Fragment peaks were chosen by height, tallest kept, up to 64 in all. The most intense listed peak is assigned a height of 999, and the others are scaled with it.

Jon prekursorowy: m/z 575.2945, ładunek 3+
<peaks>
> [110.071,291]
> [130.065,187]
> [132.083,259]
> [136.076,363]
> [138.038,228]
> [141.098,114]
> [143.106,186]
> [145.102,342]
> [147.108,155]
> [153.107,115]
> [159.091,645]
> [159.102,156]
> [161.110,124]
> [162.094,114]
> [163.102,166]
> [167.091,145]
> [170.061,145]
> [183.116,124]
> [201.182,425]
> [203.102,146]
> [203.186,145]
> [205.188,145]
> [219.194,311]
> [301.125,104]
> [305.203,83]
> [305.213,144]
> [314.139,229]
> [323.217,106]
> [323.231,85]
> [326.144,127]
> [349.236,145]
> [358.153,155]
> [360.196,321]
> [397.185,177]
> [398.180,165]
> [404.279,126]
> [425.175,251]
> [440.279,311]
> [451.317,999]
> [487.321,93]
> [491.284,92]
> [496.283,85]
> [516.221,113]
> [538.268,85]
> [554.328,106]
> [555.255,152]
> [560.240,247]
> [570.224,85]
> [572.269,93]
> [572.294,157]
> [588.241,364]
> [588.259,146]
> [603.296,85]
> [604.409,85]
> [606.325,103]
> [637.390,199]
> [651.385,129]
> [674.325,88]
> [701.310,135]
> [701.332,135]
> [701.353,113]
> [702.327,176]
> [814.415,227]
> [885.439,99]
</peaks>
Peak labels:
110.071  immonium H
136.076  immonium Y
159.091  immonium W
203.102  a2
305.213  whole tag
358.153  internal GHY
397.185  a4
425.175  b4
451.317  y1
560.240  a5
570.224  b5-H2O
588.241  b5
637.390  y2
701.332  b6
814.415  b7
885.439  b8
ID: TEGHYIIASDWK(+304.21) [near certain, 99%]
PTMs: an iTRAQ 8-plex tag on K12; Theoretical neutral mass: 1722.8884 Da; Measured neutral mass: 1722.862 Da

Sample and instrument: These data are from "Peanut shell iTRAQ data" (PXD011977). The sample originates from Arachis hypogaea. Experimental condition: run type: fraction series; material: shell; extract: high-pH reversed-phase peptide fraction; itraq channels: mixed treatment conditions. Digestion enzyme: trypsin. MS/MS acquired on TripleTOF 5600.